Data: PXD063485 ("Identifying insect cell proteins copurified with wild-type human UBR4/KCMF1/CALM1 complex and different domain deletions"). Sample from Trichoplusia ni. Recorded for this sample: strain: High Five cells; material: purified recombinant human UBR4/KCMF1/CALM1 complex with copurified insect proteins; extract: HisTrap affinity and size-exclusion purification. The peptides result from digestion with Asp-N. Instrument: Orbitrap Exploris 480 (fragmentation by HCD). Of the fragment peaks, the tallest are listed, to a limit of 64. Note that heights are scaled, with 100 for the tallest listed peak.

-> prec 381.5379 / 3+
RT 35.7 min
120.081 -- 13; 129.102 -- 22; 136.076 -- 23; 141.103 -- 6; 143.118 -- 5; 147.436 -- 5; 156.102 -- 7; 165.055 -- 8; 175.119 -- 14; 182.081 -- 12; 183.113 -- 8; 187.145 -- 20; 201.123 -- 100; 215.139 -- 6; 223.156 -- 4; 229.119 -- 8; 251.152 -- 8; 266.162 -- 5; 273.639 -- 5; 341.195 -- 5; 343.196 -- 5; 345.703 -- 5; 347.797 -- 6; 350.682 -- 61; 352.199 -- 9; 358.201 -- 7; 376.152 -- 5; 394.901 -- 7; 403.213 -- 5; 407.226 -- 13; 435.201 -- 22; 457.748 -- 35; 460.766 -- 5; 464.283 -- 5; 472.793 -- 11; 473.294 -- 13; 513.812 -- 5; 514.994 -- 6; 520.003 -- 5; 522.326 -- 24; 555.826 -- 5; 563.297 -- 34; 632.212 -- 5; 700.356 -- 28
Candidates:
1) DLTLHKMER, almost certain
Mods: none
Theoretical neutral mass: 1141.5914 Da
Precursor mass error: +0.4 ppm
Matched intensity: 63%
Bond coverage: 7 of 8
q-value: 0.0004
From protein: HECT-type E3 ubiquitin transferase (LOC113492745, A0A7E5VD20)
Organism: Trichoplusia ni
Precursor neutral mass: 1141.592 Da
Order taken from the database: M7-E8
Peak assignments: 175.12 is y1, 187.15 is int(LT-CO), 201.12 is a2, 215.14 is int(LT), 223.16 is int(LH-CO), 229.12 is b2, 251.15 is int(LH), 266.16 is int(HK), 273.64 is y4-NH3^2, 343.20 is y8^3, 345.70 is b6-H2O^2, 350.68 is y5^2, 352.20 is int(TLH), 407.23 is y6^2, 435.20 is y3, 457.75 is y7^2, 563.30 is y4, 700.36 is y5